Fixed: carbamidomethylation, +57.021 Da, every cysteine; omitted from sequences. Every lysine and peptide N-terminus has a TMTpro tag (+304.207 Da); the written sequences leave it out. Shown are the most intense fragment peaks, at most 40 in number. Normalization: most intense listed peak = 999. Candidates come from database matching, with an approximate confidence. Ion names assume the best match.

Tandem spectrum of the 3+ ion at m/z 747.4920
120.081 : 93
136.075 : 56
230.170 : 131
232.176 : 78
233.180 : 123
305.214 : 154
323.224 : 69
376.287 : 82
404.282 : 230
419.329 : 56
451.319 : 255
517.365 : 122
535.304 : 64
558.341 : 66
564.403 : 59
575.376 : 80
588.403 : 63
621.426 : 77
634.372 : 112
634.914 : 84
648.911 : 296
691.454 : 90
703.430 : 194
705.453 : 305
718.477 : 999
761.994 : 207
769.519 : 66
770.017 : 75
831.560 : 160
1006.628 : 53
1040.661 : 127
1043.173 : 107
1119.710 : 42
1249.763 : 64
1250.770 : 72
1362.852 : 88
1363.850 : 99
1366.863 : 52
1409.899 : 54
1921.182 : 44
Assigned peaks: nothing assigned
Proposed peptide: unassigned

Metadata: Taxon: Homo sapiens. Enzymatic digestion was performed using trypsin. Fragment spectra were generated by HCD and measured on Orbitrap Exploris 480.